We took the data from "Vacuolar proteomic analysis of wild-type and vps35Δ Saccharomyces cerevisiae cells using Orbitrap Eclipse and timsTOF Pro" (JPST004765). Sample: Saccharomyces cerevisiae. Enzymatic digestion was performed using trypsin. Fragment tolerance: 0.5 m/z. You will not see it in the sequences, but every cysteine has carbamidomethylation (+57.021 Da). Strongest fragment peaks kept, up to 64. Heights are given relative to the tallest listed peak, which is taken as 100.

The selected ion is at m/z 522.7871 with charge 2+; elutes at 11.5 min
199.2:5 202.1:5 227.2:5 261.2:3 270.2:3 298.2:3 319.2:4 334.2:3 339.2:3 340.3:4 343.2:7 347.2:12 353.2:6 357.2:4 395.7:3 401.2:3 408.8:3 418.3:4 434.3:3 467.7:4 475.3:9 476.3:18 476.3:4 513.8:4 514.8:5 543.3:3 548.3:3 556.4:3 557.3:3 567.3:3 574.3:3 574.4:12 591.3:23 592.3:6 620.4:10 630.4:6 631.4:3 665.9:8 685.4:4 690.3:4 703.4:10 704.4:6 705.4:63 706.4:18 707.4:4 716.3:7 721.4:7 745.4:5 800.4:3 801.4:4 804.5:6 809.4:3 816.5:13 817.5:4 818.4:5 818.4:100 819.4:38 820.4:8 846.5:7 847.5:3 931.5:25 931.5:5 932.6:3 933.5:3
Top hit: IILNDEATR (prob. 99%)
Formula: C44H77N13O16
Theoretical neutral mass: 1043.5611 Da
Mass error: -1.4 ppm
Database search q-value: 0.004
Measured neutral mass: 1043.560 Da
Order not fixed by the main ion series: A7-R9
Annotated peaks:
818.4,y7
705.4,y6
819.4,y7 isotope
931.5,y8
591.3,y5
706.4,y6 isotope
476.3,y4
347.2,y3
592.3,y5 isotope
199.2,a2
227.2,b2
340.3,b3
801.4,y7-17
574.3,y5-17
800.4,y7-18